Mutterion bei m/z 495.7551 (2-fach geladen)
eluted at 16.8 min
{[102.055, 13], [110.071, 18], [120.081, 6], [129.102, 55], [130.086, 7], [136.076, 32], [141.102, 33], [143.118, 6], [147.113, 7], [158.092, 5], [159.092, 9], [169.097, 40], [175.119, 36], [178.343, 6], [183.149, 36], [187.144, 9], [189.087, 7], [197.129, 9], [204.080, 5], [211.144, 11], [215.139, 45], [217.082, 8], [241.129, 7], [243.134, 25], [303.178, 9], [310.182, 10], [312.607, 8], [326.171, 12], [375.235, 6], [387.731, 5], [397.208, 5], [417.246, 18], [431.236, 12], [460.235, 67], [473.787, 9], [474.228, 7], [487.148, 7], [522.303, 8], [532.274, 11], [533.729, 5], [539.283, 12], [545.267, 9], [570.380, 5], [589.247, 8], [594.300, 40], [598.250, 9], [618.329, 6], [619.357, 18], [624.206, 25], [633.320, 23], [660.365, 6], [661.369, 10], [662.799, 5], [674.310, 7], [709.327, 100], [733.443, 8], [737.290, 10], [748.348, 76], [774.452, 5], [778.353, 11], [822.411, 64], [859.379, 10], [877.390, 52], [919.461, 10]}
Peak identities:
| m/z | ion |
|---|---|
| 136.076 | imm(Y) |
| 141.102 | a2 |
| 158.092 | y1-NH3 |
| 169.097 | b2 |
| 175.119 | y1 |
| 303.178 | y3 |
| 326.171 | int(PID) |
| 397.208 | b4 |
| 431.236 | y4 |
| 460.235 | y8 2+ |
| 594.300 | y5 |
| 674.310 | int(PIDYQG) |
| 709.327 | y6 |
| 822.411 | y7 |
| 919.461 | y8 |
Likeliest peptide: APIDYQGAR
Posterior probability: 99%
Modified residues: none | Molecular formula: C43H67N13O14 | Calculated mass: 989.4930 Da | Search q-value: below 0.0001 | Species: Arabidopsis thaliana | Measured neutral mass: 989.496 Da

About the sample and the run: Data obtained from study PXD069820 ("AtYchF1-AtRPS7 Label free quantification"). Origin (species): Arabidopsis thaliana. Digestion: trypsin. Instrument = Orbitrap Fusion Lumos; fragmentation = HCD.